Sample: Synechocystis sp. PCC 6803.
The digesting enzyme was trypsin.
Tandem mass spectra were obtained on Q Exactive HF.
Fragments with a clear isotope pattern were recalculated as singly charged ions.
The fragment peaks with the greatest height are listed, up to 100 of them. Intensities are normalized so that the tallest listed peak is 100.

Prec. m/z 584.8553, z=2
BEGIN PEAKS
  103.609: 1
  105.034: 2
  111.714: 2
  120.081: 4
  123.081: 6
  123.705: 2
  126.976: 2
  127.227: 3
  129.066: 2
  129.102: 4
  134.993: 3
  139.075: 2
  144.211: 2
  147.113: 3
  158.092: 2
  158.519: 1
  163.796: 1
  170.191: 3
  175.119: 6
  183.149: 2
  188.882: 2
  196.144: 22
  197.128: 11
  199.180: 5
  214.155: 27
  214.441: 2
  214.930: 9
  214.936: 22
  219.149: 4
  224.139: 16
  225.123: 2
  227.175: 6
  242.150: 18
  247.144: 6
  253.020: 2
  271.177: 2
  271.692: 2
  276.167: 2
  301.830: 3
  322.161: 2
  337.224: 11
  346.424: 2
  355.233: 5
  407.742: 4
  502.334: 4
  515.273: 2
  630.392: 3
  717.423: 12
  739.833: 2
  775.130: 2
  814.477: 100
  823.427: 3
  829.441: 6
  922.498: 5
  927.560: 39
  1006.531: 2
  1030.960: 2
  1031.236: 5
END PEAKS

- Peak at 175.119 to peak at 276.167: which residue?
  The observed gap, 101.048, agrees with the residue mass of threonine (T), 101.048.

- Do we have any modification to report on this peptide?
  Modifications to report: none.

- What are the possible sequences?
  QILPSQILTR
Posterior probability: 0.99
Not ruled out: nothing close

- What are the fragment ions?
  y1-17: 158.092
y1: 175.119
int(IL-28): 199.180
a2: 214.155
b2-18: 224.139
b2-17: 225.123
int(IL): 227.175
b2: 242.150
y2: 276.167
b3-18: 337.224
b3: 355.233
y7(2+): 407.742
y4: 502.334
y5: 630.392
y6: 717.423
y7: 814.477
y8: 927.560